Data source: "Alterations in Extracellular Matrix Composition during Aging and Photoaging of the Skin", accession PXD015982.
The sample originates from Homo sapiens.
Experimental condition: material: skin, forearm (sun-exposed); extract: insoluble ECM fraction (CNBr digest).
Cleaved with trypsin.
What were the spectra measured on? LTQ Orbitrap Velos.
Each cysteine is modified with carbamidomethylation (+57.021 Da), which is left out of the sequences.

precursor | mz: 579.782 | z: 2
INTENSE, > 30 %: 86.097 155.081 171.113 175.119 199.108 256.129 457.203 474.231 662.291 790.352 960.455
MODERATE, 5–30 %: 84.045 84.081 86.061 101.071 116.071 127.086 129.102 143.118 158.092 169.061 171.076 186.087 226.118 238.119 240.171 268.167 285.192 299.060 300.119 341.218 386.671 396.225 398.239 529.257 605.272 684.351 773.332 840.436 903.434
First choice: TPGLQGMP[Oxidation]GER
Confidence: firm, 99%
Other possibilities: n/a
Mods: oxidation on P8
Elemental formula: C47H79N15O17S
Theoretical neutral mass: 1157.5499 Da
From protein: Collagen alpha-1(III) chain (COL3A1, P02461)
Residues: 721-731
Taxon: Homo sapiens
Precursor neutral mass: 1157.549 Da
Order not shown by the fragments: P8-E10
Fragment matches:
* 84.045 = immonium E-18
* 86.097 = immonium L/I
* 101.071 = immonium Q
* 127.086 = int(PG-28)
* 155.081 = int(PG)
* 158.092 = y1-17
* 171.076 = int(P[Oxidation]G)
* 171.113 = a2
* 175.119 = y1
* 186.087 = int(QG)
* 199.108 = b2
* 238.119 = b3-18
* 256.129 = b3
* 268.167 = int(PGL)
* 300.119 = int(P[Oxidation]GE)
* 386.671 = y7-18^2
* 396.225 = int(PGLQ)
* 457.203 = y4-17
* 474.231 = y4
* 529.257 = y10^2
* 605.272 = y5
* 662.291 = y6
* 790.352 = y7
* 903.434 = y8
* 960.455 = y9